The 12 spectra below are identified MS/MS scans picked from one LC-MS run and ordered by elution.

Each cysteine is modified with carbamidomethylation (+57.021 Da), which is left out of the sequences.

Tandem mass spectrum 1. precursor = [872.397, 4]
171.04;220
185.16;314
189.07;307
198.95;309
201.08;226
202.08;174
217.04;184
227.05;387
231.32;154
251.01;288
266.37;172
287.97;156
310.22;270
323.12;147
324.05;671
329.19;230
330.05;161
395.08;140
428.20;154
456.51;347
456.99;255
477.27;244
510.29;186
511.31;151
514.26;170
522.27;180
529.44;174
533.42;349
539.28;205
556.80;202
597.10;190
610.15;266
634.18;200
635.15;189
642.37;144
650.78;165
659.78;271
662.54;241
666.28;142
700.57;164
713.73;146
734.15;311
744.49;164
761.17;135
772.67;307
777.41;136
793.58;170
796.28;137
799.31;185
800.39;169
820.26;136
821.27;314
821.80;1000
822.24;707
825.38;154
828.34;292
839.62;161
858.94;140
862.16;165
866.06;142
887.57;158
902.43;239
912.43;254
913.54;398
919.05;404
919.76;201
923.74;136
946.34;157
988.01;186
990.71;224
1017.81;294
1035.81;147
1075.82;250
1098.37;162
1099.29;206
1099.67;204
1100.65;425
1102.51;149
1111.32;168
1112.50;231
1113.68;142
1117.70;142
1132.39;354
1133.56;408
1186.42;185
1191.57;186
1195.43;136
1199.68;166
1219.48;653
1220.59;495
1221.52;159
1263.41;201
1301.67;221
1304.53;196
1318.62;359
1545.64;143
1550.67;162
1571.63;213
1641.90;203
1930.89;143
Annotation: 821.80 y14++; 1219.48 y10; 1220.59 y10 iso1; 1318.62 y11; 1132.39 y9; 533.42 y4; 456.51 y7++; 821.27 b8; 734.15 b7; 198.95 b2; 772.67 y13++; 659.78 y11++; 912.43 y7; 171.04 a2; 1099.29 b10; 1641.90 y14; 514.26 b5; 825.38 y6; 1930.89 y17; 820.26 b15-H2O++; 923.74 b17++
Putative IDs:
  TPEEGGYSYDISEKTTSPPEVSGYSYEKTER [very strong, 99%]

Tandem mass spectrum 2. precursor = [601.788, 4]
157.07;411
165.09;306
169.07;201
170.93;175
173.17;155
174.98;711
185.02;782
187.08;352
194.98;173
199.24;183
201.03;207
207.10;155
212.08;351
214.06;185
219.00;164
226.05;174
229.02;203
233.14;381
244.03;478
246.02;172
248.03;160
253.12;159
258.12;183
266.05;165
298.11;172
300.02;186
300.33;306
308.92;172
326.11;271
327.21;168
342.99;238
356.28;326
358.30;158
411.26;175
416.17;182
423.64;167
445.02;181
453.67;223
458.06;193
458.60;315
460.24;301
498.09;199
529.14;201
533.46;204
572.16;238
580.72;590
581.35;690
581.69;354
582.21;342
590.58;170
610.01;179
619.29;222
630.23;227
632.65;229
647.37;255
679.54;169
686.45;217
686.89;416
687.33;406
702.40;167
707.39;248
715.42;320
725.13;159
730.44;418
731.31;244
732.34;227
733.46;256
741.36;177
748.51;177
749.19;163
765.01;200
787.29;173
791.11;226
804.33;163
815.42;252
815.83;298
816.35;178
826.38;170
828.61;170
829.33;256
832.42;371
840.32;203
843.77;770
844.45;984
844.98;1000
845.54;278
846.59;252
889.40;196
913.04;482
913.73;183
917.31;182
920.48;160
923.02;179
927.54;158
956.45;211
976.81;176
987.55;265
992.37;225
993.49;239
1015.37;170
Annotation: 174.98 y1; 581.35 b4; 730.44 y12++; 686.89 y11++; 233.14 a2; 832.42 b7 or y6; 715.42 y18+++; 458.60 y11+++; 815.83 y14++; 787.29 y13++ or b14++; 679.54 b12++
Putative IDs:
  IFCCHGGLSPDLQSMEQIRR [strong, 95%]

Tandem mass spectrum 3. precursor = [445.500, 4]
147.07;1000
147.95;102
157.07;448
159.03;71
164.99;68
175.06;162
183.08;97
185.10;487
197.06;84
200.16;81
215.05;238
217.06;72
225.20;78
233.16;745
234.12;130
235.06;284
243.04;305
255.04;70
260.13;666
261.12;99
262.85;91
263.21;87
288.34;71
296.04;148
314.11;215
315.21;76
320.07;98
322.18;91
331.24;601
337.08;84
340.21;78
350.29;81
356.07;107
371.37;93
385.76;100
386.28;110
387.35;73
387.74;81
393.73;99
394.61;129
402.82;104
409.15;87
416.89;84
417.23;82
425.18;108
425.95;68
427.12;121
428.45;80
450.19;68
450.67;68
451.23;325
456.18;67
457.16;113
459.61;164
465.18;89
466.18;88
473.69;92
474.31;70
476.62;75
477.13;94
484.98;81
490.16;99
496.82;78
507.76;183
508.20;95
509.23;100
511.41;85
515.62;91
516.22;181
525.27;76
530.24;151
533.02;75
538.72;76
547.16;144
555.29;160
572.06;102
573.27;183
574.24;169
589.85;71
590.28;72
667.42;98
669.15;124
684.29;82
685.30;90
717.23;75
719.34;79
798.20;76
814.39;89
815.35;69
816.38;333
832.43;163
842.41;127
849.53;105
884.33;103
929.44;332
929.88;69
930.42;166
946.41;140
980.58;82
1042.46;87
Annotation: 147.07 y1; 233.16 a2; 260.13 y2; 331.24 y3; 816.38 y14++; 243.04 b2-H2O or y2-NH3; 573.27 y5; 832.43 b7; 555.29 y5-H2O; 547.16 b9++; 490.16 b8++; 814.39 b7-H2O; 416.89 b7++ or y11+++; 717.23 b6; 474.31 y8++
Putative IDs:
  FIDRGKDFNLELAIK [very strong, 99%]

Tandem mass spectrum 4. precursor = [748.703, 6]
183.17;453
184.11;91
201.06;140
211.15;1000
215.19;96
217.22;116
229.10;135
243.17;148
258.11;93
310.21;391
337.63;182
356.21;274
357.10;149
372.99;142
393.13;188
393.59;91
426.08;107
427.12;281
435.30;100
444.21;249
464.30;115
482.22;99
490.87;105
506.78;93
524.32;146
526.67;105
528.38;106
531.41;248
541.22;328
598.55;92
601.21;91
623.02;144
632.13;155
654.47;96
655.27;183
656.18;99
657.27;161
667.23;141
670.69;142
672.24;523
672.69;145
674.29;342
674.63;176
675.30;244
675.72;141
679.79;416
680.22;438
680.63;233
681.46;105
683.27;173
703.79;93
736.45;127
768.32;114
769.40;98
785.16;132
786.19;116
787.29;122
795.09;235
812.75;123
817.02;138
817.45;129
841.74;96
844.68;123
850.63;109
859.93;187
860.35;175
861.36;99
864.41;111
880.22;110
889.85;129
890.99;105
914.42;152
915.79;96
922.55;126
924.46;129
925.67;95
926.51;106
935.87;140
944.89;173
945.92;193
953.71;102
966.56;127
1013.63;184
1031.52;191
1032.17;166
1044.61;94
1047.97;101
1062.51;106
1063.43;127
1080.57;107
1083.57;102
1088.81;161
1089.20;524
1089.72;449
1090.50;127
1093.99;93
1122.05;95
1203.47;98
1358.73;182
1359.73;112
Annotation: 1089.20 y29+++; 672.24 b6; 680.22 y12++; 674.29 y6; 541.22 b5; 427.12 b4-NH3; 444.21 b4; 531.41 y9++; 795.09 y14++; 655.27 b6-NH3; 1358.73 y12; 914.42 b8; 924.46 y8; 464.30 y4; 768.32 b7-NH3; 1359.73 y12 iso1; 656.18 b6-NH3 iso1; 258.11 b2
Putative IDs:
  QEDAPMIEPLVPEEKMETKTESSGIETEPTVHHLPLSTEK [very strong, 99%]

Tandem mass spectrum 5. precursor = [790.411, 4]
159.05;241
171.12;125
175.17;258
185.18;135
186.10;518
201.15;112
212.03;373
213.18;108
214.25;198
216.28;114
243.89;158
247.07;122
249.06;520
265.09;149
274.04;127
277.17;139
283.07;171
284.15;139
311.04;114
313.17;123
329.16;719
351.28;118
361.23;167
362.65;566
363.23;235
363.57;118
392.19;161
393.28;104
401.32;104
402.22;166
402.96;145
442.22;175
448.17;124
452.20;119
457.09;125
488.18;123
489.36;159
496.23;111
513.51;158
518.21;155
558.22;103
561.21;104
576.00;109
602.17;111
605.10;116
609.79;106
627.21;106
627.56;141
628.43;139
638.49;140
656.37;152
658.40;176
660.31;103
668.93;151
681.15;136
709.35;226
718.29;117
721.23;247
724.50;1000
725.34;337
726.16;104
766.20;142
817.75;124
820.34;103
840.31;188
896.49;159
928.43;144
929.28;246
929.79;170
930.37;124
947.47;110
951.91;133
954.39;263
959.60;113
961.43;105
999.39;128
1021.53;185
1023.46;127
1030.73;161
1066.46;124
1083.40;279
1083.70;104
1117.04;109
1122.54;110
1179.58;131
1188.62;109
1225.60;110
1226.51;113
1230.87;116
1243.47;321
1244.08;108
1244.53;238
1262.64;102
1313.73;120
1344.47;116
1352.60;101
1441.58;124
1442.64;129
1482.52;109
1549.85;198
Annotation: 724.50 y7; 329.16 y3; 362.65 y7++; 249.06 a2; 725.34 y7 iso1; 175.17 y1; 840.31 b15++; 442.22 y4; 513.51 y5; 627.56 y6; 277.17 b2; 1442.64 b13; 1023.46 b10; 1122.54 y11; 1352.60 y13
Putative IDs:
  LYTGPGLAIHCMQVHKETIDAVPNAIPGR [very strong, 99%]

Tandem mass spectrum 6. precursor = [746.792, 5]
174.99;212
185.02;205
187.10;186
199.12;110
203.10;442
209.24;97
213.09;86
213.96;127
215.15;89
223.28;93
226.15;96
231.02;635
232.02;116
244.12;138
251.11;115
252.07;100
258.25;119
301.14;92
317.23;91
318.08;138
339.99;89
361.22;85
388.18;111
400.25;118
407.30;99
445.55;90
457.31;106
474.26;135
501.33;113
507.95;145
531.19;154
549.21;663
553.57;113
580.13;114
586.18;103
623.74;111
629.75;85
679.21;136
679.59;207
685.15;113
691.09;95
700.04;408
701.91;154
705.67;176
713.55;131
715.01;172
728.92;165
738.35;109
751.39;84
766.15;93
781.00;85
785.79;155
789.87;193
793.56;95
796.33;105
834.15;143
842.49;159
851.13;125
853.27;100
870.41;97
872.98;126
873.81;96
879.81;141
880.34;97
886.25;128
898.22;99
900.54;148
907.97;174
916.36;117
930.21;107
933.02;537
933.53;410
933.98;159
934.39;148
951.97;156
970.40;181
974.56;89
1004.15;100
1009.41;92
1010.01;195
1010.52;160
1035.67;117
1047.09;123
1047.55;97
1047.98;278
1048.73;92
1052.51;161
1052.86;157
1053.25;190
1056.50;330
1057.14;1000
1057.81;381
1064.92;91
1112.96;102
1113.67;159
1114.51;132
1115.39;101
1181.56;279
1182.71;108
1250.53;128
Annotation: 231.02 b2; 933.02 y24+++; 203.10 a2; 1056.50 y18++; 174.99 y1; 900.54 y7; 318.08 b3; 1250.53 y21++; 916.36 b9-H2O; 213.09 b2-H2O
Putative IDs:
  TESSGIETEPTVHHLPLSTEKVVQETVLVEERR [very strong, 99%]

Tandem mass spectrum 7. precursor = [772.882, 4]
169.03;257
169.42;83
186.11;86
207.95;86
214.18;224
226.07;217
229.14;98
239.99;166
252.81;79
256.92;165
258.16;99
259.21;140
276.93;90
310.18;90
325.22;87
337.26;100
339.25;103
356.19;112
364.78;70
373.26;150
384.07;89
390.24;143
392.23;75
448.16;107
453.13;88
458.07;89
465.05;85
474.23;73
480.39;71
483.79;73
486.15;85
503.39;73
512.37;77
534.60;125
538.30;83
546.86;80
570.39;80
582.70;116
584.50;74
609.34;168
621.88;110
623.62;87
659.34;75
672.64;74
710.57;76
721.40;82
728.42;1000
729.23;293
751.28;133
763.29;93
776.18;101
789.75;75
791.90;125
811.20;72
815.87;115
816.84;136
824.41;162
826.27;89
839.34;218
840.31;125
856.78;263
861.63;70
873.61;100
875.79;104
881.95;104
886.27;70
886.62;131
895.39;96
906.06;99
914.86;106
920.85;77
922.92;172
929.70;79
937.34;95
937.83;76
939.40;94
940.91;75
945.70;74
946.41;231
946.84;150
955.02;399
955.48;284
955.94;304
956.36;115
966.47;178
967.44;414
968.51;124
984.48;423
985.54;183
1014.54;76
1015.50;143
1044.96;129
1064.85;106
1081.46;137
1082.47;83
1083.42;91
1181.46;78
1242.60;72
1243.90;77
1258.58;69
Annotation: 728.42 y6; 984.48 y8; 967.44 y8-NH3; 955.02 b15++; 729.23 y6 iso1; 214.18 a2; 985.54 y8 iso1; 609.34 b5-NH3; 824.41 b13++; 390.24 y3; 886.62 b7; 968.51 y8-NH3 iso1; 621.88 b10++; 337.26 b3-H2O; 1083.42 y9; 721.40 y12++; 1014.54 b8; 503.39 y4; 1242.60 b10; 364.78 y6++
Putative IDs:
  QIIRDMEKLDEM(+15.99)EFNPVQQPQLNEK [strong, 95%]

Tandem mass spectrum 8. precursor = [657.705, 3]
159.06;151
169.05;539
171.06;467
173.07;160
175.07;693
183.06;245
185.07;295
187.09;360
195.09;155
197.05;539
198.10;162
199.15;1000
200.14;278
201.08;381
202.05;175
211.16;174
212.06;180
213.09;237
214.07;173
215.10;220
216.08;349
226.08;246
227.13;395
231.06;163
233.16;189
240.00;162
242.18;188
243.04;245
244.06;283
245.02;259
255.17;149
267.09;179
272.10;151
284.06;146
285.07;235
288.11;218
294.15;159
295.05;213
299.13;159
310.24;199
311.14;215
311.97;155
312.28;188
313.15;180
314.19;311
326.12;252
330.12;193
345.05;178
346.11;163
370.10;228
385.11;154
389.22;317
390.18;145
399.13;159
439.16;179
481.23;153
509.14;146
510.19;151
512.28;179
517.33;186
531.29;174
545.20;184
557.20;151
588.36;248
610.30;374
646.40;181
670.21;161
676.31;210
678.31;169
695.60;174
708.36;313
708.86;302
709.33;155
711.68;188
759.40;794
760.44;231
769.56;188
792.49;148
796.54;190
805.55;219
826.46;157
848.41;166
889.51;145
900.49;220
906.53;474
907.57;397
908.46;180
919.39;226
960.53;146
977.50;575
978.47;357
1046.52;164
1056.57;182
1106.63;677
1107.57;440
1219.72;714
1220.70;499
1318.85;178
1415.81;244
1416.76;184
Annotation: 199.15 a2; 759.40 y7; 1219.72 y11; 175.07 y1; 1106.63 y10; 977.50 y9; 1220.70 y11 iso1; 906.53 y8; 1107.57 y10 iso1; 227.13 b2; 610.30 y11++; 978.47 y9 iso1; 389.22 y3; 708.36 y13++; 588.36 y5; 1415.81 y13; 760.44 y7 iso1; 288.11 y2; 517.33 y4; 1416.76 y13 iso1; 1318.85 y12; 848.41 b8-NH3; 195.09 y3++; 960.53 y9-NH3
Putative IDs:
  LLQSNPVLEAFGNAKTLR [strong, 95%]
  LLQSNPVLEAFGNAKTIR [very weak, 5%]
Mass alone cannot separate the I and L versions.

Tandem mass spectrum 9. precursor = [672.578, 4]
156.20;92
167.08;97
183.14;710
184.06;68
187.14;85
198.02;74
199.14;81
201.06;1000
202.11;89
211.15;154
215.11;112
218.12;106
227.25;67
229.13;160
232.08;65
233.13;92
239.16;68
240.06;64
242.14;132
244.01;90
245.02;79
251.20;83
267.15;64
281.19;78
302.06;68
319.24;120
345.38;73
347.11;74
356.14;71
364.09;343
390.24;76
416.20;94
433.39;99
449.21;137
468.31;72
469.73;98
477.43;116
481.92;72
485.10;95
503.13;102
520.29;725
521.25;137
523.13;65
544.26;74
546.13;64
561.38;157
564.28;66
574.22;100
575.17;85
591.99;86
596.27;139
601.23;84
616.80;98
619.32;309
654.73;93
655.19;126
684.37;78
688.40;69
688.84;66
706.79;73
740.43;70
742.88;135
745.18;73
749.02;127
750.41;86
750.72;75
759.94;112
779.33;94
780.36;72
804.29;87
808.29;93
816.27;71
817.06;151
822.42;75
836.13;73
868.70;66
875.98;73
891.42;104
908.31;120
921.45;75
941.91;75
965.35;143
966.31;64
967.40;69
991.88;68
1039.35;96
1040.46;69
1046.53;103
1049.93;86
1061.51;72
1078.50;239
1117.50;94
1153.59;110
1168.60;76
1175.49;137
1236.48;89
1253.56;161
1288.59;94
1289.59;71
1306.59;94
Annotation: 201.06 a2; 520.29 y5; 619.32 y6; 1253.56 y11; 229.13 b2; 211.15 b2-H2O; 521.25 y5 iso1; 1175.49 b10-H2O; 319.24 y3; 908.31 y8; 218.12 y2; 891.42 y8-NH3; 1046.53 b9-H2O; 574.22 b5-H2O; 1039.35 y9; 416.20 y4-NH3; 1288.59 b11-H2O; 1117.50 y19++; 779.33 y7; 1306.59 b11; 390.24 y7++; 468.31 b8++; 1289.59 b11-H2O iso1; 1040.46 y9 iso1; 991.88 y17++; 564.28 a5
Putative IDs:
  EVPEHITEEELKTLMECVSNTAK [very strong, 99%]

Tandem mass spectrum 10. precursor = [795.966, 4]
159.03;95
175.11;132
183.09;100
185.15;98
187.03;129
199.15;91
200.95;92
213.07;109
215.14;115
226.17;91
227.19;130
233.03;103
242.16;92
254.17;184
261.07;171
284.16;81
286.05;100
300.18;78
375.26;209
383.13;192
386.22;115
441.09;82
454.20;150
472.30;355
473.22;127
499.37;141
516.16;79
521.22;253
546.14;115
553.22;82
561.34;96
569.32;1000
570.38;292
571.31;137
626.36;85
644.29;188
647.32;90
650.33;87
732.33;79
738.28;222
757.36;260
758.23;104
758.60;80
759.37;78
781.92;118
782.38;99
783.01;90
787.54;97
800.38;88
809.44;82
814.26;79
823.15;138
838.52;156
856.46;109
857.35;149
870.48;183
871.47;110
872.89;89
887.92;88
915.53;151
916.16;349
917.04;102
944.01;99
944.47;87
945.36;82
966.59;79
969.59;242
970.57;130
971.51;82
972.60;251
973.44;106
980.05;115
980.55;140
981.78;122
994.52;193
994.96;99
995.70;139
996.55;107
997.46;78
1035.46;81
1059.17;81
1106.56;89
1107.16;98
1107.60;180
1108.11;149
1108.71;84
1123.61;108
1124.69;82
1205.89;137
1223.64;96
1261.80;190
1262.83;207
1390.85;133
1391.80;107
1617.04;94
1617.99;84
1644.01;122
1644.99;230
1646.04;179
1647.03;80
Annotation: 569.32 y5; 472.30 y4; 570.38 y5 iso1; 757.36 b7; 969.59 b9; 375.26 y3; 644.29 b6; 870.48 b8; 838.52 y15++; 915.53 y17++; 970.57 b9 iso1; 473.22 y4 iso1; 980.05 y18++; 871.47 b8 iso1; 1123.61 b11; 758.23 b7 iso1; 561.34 y10++; 242.16 b2; 1106.56 y21++ or b11-NH3; 626.36 b6-H2O; 1124.69 b11 iso1
Putative IDs:
  LKEGDTIIVPGVEGPIVTQIRGLLLPPPMK [very strong, 99%]

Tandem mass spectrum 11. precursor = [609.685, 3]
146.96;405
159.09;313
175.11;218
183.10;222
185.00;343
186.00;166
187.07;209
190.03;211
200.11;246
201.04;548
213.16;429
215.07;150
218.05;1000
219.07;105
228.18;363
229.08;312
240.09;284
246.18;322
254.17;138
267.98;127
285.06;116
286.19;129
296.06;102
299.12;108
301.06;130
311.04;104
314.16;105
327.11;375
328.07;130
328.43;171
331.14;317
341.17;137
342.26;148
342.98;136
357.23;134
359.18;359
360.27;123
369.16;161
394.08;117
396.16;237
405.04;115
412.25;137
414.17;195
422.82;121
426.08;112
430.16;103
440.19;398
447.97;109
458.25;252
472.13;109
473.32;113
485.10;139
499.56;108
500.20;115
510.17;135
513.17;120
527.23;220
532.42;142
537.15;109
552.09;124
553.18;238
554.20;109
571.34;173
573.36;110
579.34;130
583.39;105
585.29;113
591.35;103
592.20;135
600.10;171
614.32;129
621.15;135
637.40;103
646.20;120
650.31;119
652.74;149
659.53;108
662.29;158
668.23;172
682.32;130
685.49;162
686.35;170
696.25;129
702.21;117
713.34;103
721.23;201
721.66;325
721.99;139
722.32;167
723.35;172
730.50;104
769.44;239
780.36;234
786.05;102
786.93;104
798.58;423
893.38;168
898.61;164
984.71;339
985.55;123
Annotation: 218.05 b2; 798.58 y7; 146.96 y1; 228.18 y2-H2O; 359.18 y3; 984.71 y9; 246.18 y2; 331.14 b3; 458.25 y4; 527.23 b5-H2O; 190.03 a2; 571.34 y5; 685.49 y6; 342.26 y3-NH3; 985.55 y9 iso1; 360.27 y3 iso1; 430.16 b4
Putative IDs:
  GCIVDANLSVLNLVIVK [very strong, 99%]

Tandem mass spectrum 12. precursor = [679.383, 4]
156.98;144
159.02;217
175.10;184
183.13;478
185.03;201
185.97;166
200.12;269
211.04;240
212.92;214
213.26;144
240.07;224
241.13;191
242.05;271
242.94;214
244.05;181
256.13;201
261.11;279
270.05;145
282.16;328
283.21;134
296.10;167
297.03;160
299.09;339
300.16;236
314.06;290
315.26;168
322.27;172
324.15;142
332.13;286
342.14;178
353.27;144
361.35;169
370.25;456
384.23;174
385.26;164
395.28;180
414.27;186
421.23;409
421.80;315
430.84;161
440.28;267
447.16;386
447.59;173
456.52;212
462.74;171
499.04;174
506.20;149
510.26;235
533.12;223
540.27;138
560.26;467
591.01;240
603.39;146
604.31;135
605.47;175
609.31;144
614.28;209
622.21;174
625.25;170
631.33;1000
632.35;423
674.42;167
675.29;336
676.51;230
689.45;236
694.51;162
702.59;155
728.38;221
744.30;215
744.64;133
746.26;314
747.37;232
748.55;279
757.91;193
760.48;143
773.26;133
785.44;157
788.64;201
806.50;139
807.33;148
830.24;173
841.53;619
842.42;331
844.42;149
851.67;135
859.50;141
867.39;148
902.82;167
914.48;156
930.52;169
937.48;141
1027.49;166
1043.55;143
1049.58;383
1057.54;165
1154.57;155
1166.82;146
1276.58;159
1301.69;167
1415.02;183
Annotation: 631.33 y6; 841.53 y8; 560.26 y5; 370.25 b4; 632.35 y6 iso1; 421.23 y8++; 447.16 y4; 299.09 b3; 842.42 y8 iso1; 282.16 b3-NH3; 332.13 y3; 261.11 y2; 744.30 y7; 614.28 y6-NH3; 930.52 b10; 1301.69 y12; 1057.54 y10; 1154.57 y11; 1043.55 b11; 937.48 b18++; 859.50 b9
Putative IDs:
  VAKAYAALAALEKLFPDTPLALDANK [very strong, 99%]

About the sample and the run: The origin of the sample is Homo sapiens. Experimental condition: strain: U2OS; material: cell lysate immunoprecipitate; treatment: neocarzinostatin; time: 30 min; antibody: S2P-RNAPII; extract: immunoprecipitation, on-bead digestion. The peptides come from proteins digested with trypsin. The instrument was Orbitrap Fusion Lumos, and the fragmentation method was HCD. Fragment m/z values are accurate only to about 0.5.